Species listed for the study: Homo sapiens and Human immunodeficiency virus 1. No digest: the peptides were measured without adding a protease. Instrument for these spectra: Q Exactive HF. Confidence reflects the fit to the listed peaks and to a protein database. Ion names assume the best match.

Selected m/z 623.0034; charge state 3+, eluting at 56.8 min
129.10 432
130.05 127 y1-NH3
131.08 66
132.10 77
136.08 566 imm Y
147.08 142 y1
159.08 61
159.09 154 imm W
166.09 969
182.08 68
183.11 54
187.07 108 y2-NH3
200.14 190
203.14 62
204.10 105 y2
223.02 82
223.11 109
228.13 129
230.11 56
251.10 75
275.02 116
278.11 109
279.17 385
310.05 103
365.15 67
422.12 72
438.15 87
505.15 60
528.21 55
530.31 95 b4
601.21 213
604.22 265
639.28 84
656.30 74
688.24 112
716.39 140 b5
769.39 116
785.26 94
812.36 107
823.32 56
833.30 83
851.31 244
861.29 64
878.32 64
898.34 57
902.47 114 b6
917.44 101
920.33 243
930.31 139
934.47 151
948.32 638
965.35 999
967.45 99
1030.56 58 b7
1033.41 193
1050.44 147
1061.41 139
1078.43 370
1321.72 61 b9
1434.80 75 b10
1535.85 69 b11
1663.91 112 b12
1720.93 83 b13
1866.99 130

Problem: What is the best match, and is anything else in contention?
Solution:
1. RPYLWWKKYITQGQ (99%)

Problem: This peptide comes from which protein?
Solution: Very long chain fatty acid elongase 5 (ELOVL5, Q9NYP7, Homo sapiens), residues 193 to 206.

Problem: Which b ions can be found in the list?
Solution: b4, b5, b6, b7, b9, b10, b11, b12 and b13.

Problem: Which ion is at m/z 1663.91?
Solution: The ion b12 gives the peak at m/z 1663.91; it corresponds to the first 12 residues (RPYLWWKKYITQ), charge 1+.

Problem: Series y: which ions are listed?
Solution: y1 and y2.